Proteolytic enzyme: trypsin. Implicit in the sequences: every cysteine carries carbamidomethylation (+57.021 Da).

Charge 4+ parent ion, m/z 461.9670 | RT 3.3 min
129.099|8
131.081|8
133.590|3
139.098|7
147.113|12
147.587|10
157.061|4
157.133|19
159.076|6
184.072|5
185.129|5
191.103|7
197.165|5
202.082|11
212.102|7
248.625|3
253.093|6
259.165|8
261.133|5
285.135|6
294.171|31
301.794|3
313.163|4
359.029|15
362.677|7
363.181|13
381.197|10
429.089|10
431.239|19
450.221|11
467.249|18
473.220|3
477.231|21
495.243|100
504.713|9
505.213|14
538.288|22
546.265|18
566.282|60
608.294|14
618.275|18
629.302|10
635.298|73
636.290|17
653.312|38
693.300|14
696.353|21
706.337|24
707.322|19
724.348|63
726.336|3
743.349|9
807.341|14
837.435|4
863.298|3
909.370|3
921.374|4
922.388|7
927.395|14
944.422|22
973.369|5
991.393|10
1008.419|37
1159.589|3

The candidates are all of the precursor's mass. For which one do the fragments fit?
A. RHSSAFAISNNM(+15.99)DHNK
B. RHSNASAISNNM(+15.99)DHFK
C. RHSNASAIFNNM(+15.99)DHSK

(B)
b and y ions with a match: 6 for A, 18 for B and 13 for C.

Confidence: near certain, 99%
Peaks accounted for: {"131.081": "internal AS-CO", "147.113": "y1", "147.587": "b2++", "157.133": "internal AI-CO", "159.076": "internal AS", "184.072": "internal SN-H2O", "185.129": "internal AI", "191.103": "b3++", "202.082": "internal SN", "253.093": "internal DH", "285.135": "internal HF", "294.171": "b2", "362.677": "b7++", "381.197": "b3", "431.239": "y3", "467.249": "a4", "477.231": "b4-H2O", "495.243": "b4", "504.713": "y8++", "546.265": "y4", "566.282": "b5", "629.302": "y5-CH4SO", "635.298": "b6-H2O", "636.290": "b6-NH3", "653.312": "b6", "693.300": "y5", "696.353": "a7", "706.337": "b7-H2O", "707.322": "b7-NH3", "724.348": "b7", "743.349": "y6-CH4SO", "807.341": "y6", "837.435": "b8", "921.374": "y7", "944.422": "y8-CH4SO", "991.393": "y8-NH3", "1008.419": "y8"}